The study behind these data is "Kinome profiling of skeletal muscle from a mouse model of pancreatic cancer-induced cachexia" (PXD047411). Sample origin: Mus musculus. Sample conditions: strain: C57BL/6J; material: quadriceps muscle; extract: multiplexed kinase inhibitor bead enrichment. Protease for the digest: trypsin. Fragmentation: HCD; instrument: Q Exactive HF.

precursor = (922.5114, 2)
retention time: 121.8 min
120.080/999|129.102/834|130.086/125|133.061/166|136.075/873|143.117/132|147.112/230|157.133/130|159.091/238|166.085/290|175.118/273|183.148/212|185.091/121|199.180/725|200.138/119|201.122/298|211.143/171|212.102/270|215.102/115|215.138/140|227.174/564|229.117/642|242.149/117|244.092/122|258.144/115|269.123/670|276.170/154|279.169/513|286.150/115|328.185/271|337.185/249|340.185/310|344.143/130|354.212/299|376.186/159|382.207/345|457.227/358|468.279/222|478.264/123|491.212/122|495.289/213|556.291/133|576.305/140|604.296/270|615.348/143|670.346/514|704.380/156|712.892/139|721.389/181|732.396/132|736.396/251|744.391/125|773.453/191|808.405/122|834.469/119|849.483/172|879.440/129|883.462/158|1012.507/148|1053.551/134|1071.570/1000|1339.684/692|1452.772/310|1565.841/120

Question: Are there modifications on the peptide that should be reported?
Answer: Negative.

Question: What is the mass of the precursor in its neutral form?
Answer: A neutral mass of 1843.008 Da follows from (m/z − 1.00728) × 2.

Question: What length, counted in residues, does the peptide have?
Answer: It has 16 residues.

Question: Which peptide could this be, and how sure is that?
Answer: LDVEFKPLEPNGILLF
Posterior probability: 99%

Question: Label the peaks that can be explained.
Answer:
ion	m/z
immonium F	120.080
y1	166.085
a2	201.122
b2	229.117
int PNG	269.123
y2	279.169
b3	328.185
int PLE	340.185
int DVE	344.143
int VEF	376.186
int PNGI	382.207
b4	457.227
int KPLE	468.279
int DVEF	491.212
int PNGIL	495.289
b10-NH3²⁺	576.305
b5	604.296
b12²⁺	670.346
b6	732.396
y7	773.453
b9-H2O	1053.551
b9	1071.570
b12	1339.684
b13	1452.772
b14	1565.841

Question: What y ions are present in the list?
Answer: y1, y2 and y7.